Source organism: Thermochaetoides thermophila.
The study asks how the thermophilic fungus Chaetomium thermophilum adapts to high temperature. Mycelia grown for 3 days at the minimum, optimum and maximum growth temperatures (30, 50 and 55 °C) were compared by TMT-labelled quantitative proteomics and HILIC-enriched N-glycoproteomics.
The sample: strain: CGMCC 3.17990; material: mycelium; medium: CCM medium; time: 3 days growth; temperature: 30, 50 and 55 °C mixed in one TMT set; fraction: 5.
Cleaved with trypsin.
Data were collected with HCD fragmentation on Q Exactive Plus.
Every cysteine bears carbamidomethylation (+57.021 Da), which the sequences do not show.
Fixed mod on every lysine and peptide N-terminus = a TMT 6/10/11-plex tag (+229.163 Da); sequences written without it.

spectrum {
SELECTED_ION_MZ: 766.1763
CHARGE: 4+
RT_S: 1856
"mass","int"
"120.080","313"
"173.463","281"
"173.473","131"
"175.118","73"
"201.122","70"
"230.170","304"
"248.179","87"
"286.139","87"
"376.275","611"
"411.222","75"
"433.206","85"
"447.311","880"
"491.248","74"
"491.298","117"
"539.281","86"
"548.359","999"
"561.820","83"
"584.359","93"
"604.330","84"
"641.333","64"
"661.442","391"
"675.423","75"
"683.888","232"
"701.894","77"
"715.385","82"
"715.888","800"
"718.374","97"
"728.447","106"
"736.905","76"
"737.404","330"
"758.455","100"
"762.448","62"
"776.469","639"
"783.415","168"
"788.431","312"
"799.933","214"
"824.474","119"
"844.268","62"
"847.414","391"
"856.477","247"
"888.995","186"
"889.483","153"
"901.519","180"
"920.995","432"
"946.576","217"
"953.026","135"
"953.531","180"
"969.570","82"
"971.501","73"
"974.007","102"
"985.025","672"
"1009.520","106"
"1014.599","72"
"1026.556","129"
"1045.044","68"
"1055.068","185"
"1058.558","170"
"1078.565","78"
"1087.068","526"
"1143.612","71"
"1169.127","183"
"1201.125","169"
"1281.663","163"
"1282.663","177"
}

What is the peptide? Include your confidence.
M(+15.99)NLGGEPEKPALEQFGIDLTAK (confidence 0.99)

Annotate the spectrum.
imm F = 120.080, whole tag = 230.170, int(GID) = 286.139, y1 = 376.275, int(PALE) = 411.222, int(FGID) = 433.206, y2 = 447.311, b2 = 491.248, int(PALEQ) = 539.281, y3 = 548.359, int(PEK) = 584.359, b3 = 604.330, y4 = 661.442, b9++ = 715.888, b5 = 718.374, y5-H2O = 758.455, y5 = 776.469, b6-CH4SO = 783.415, b11++ = 799.933, b6 = 847.414, b12++ = 856.477, b13++ = 920.995, y7 = 946.576, b14++ = 985.025, b15++ = 1058.558, b16-NH3++ = 1078.565, b16++ = 1087.068, b17++ = 1143.612, b18++ = 1201.125

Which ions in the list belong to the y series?
y1, y2, y3, y4, y5 and y7.